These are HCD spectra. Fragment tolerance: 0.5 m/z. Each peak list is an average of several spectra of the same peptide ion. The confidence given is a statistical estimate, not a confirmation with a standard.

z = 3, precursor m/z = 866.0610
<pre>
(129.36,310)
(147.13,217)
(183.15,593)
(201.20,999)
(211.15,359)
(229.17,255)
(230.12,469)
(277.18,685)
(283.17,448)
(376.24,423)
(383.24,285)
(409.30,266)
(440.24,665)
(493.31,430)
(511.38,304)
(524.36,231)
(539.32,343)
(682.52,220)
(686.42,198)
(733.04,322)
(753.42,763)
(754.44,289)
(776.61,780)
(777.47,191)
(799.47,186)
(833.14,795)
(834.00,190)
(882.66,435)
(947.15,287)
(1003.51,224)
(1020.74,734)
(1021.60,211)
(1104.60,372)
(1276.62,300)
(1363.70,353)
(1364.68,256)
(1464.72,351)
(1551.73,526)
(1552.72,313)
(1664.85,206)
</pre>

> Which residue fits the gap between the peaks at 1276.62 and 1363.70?
Gap of 87.08 observed, consistent with residue mass 87.03 for serine (S).

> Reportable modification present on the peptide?
Negative.

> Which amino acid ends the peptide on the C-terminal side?
Lysine, symbol K.

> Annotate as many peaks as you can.
147.13,y1 +K
409.30,y3 +FD
524.36,y4 +D
753.42,y7 +GGD
1003.51,y9 +HL
1104.60,y10 +T
1276.62,y12 +GD
1363.70,y13 +S
682.52,y13 2+
1464.72,y14 +T
733.04,y14 2+
1551.73,y15 +S
776.61,y15 2+
1664.85,y16 +L
833.14,y16 2+
882.66,y17 2+ +V
947.15,y18 2+ +E
1020.74,y19 2+ +F
229.17,b2 +EV
211.15,b2-H2O
383.24,b4-H2O
440.24,b5-H2O
539.32,b6-H2O
686.42,b7-H2O
201.20,a2
754.44,y7 isotope
1364.68,y13 isotope
1552.72,y15 isotope

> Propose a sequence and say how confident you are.
EVGDGVFEVLSTSGDTHLGGDDFDK 99%